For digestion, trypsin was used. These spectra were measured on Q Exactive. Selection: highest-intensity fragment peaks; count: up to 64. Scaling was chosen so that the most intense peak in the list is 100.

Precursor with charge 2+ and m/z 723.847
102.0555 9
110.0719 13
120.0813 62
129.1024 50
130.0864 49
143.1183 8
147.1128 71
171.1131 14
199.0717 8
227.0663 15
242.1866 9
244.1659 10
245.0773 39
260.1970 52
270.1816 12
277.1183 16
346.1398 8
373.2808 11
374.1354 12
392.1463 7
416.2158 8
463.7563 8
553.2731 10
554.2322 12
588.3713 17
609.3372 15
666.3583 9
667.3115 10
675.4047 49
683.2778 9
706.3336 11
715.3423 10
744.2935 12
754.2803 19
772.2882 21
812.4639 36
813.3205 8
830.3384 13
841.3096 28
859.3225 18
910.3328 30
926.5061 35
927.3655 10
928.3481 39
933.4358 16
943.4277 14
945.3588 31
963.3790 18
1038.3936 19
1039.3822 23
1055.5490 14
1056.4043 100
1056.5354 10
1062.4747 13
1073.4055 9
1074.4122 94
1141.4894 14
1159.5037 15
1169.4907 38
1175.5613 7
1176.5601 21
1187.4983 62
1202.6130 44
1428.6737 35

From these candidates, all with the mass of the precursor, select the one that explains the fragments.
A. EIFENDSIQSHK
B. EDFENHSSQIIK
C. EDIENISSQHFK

Option B: EDFENHSSQIIK.

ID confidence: firm, 99%
Peak labels: y1 (147.1128), y2 (260.1970), y3 (373.2808), y5 (588.3713), y6 (675.4047), y7 (812.4639), y8 (926.5061), y8 2+ (463.7563), y9 (1055.5490), y10 (1202.6130), b2 (245.0773), b3 (392.1463), b6 (772.2882), b7 (859.3225), b9 (1074.4122), b10 (1187.4983), y1-H2O (129.1024), y1-NH3 (130.0864), y2-H2O (242.1866), b2-H2O (227.0663), b3-H2O (374.1354), b6-H2O (754.2803), b7-H2O (841.3096), b8-H2O (928.3481), b9-H2O (1056.4043), b10-H2O (1169.4907), a1 (102.0555), a6 (744.2935), a10 (1159.5037), int(FE) (277.1183), int(SSQI) (416.2158), imm(H) (110.0719), imm(F) (120.0813)